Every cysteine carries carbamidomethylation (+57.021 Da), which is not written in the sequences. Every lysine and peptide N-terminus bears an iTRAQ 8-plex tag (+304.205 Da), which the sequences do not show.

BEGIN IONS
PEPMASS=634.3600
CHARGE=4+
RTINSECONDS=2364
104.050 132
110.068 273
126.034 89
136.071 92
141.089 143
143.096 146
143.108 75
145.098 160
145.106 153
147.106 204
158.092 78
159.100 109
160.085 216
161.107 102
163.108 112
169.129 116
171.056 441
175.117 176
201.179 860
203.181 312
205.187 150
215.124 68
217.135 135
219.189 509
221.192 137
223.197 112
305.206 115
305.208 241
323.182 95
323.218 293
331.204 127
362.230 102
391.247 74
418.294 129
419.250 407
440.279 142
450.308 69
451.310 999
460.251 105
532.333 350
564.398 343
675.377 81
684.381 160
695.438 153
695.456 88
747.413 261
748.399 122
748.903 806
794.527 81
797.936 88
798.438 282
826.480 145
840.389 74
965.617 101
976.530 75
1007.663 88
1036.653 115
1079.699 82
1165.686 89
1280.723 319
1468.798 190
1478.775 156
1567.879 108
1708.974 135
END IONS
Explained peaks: 104.050 is imm(M), 305.208 is whole tag, 362.230 is b1, 451.310 is y1, 564.398 is y2, 675.377 is b7-H2O++, 684.381 is b7++, 695.438 is y3, 748.903 is b8++, 794.527 is b2, 798.438 is b9++, 826.480 is y4, 1036.653 is b4, 1165.686 is b5, 1280.723 is b6, 1478.775 is b8-H2O
Suggested sequence: GKIEEDSEVLMMIK (prob. 0.99)
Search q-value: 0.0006; Protein: Protein CutA (Cuta, Q9CQ89); Location: 109-122; Taxon: Mus musculus; Order not shown by the fragments: I3-E4

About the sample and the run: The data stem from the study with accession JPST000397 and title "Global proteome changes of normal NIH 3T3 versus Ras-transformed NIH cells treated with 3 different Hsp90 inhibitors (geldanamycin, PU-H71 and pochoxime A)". In terms of species, the sample is from Mus musculus. Experimental condition: material: cultured fibroblast cells; time: 24 h treatment; medium: DMEM with 10% fetal bovine serum; mixed in run: normal NIH-3T3 and Ras-transformed NIH-3T3 cells treated with vehicle (DMSO), geldanamycin, PU-H71 or pochoxime A. The digestion used trypsin. Analysis was carried out on TripleTOF 5600.